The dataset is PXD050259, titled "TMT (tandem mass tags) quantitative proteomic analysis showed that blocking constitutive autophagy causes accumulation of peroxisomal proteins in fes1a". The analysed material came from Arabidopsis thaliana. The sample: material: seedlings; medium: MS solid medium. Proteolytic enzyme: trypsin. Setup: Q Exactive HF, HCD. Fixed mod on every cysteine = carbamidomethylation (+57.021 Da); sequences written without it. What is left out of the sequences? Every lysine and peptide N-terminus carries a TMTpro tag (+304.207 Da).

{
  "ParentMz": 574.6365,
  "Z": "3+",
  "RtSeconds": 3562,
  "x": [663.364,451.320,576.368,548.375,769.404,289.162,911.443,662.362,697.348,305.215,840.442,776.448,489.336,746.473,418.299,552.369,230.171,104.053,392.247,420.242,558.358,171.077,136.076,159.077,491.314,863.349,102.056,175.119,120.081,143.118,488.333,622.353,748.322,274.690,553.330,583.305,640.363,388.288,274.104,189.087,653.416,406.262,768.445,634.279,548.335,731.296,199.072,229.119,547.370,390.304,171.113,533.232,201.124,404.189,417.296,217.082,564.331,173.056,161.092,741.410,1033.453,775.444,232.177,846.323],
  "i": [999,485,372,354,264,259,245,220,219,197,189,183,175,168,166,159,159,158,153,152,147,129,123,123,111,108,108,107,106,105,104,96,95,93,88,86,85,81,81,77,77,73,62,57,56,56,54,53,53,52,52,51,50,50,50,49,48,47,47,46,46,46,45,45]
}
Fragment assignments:
b3	576.37
a3	548.38
y2	289.16
intact tag	305.22
b2	489.34
b5	746.47
b1	418.30
b3-H2O	558.36
y7	863.35
Imm-E	102.06
y1	175.12
y6	748.32
y5	634.28
y6-NH3	731.30
a1	390.30
y4	533.23
y3	404.19
y9	1033.45
y7-NH3	846.32
Sequence: LASIGLDNTEDNR
Chance of being right: 99%
Molecular formula: C65[13C]7H121N19[15N]2O27
Monoisotopic mass: 1720.8916 Da
Mass error: -2.3 ppm
Explained intensity: 30%
Bond coverage: 12 of 12
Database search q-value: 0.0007
Residues whose order the peaks leave open: none
Another precursor seems to contribute: TFSEALDTTK, charge 3, m/z 574.33; its peaks: y1 451.32, y2 552.37, b2 553.33, b3 640.36, y3 653.42, y4 768.45, b4 769.40, b5 840.44